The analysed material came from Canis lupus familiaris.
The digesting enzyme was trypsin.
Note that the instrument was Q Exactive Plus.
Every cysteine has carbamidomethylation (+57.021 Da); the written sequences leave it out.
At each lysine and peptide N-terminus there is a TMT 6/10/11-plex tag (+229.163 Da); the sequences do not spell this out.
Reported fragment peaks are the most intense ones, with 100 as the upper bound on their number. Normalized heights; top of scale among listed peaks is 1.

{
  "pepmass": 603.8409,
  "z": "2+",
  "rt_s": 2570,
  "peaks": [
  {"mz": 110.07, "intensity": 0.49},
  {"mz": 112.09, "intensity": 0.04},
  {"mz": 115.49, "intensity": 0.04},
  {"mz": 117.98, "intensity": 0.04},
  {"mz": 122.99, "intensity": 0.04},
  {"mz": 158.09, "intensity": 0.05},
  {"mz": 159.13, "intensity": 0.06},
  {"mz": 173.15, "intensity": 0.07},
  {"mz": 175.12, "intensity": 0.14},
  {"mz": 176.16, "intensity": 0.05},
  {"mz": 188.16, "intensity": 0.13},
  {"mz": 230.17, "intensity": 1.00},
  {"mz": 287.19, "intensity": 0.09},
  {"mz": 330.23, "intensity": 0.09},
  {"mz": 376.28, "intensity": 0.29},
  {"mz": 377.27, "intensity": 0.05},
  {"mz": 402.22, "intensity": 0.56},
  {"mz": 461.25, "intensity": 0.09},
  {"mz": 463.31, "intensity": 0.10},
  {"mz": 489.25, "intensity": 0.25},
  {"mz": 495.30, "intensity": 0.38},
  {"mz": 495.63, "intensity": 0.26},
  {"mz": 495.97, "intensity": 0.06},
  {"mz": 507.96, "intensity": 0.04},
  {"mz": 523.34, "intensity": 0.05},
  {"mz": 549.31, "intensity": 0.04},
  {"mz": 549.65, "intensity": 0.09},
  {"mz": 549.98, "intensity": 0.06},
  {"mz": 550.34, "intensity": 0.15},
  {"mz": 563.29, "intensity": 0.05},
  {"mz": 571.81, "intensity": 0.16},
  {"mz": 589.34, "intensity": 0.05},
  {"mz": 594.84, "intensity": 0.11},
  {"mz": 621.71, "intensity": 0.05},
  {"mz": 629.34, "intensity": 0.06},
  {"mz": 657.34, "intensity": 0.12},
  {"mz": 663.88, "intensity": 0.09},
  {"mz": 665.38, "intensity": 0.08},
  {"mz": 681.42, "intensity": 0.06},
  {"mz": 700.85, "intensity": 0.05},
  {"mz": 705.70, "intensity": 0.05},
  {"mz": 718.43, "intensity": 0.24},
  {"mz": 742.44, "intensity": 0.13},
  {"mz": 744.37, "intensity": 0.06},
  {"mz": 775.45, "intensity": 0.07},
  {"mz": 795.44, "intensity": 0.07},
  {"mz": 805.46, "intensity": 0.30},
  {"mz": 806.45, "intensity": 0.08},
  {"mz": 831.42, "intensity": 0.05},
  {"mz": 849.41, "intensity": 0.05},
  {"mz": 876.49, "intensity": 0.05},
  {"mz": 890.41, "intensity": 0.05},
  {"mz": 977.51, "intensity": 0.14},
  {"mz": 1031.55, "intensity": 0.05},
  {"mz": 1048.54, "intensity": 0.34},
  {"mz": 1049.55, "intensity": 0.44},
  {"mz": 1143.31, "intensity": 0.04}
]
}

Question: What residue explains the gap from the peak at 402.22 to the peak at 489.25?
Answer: The spacing of 87.03 matches serine (S), whose residue mass is 87.03.

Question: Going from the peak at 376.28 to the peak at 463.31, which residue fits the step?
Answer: A residue mass of 87.03, that of serine (S), matches the observed gap of 87.03.

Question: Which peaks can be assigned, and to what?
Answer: 376.28 [y1 +K]; 463.31 [y2 +S]; 550.34 [y3 +S]; 718.43 [y5 +PA]; 805.46 [y6 +S]; 287.19 [b1 +G]; 402.22 [b2 +D]; 489.25 [b3 +S]; 657.34 [b5 +PA]; 744.37 [b6 +S]; 461.25 [a3]; 594.84 [precursor-H2O^2]; 230.17 [whole tag]

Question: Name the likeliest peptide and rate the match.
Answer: GDSPASSK (high)

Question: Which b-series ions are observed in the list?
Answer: b1, b2, b3, b5 and b6.

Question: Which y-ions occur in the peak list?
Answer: y1, y2, y3, y5 and y6.

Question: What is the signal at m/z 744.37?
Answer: m/z: 744.37 | Ion: b6 | Description: the first 6 residues (GDSPAS), charge 1+

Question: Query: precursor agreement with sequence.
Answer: Expected m/z 603.8402; deviation +1.2 ppm.